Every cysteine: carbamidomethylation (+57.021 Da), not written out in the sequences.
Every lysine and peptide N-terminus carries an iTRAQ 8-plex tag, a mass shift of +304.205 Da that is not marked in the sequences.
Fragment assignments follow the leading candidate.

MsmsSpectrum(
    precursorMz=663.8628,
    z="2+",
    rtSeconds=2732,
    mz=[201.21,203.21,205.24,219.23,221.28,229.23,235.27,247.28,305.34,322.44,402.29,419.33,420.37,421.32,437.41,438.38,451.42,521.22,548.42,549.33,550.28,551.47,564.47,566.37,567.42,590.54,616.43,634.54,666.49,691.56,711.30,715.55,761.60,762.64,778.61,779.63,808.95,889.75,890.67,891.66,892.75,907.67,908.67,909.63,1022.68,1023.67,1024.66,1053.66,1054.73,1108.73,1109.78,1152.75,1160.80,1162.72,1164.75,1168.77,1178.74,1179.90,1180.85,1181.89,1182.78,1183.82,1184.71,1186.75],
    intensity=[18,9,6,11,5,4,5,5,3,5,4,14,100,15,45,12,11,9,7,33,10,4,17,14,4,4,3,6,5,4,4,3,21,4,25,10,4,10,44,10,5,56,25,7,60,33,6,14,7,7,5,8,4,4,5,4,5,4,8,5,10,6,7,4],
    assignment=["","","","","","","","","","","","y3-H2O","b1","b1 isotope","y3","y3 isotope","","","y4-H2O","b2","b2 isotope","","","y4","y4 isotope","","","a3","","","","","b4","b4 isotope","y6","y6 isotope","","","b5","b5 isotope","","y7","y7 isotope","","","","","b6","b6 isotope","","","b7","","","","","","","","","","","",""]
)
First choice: DELVEYVR
Est. probability: 0.99
Runners-up: n/a
Elemental formula: C52[13C]7H95N14[15N]O19
Monoisotopic mass: 1325.7134 Da
Share of listed intensity explained: 59%
Bonds covered: 6 of 7
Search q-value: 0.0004
Stretches of unproven order: L3-V4

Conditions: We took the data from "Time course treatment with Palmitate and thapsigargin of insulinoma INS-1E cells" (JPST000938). In terms of species, the sample is from Rattus rattus. Sample conditions: material: INS-1E insulinoma cells; strain: INS-1E. The enzyme used for digestion was trypsin. Fragment spectra were generated by CID and measured on LTQ Orbitrap Velos. Fragment masses are of low resolution, good to about 0.5 m/z.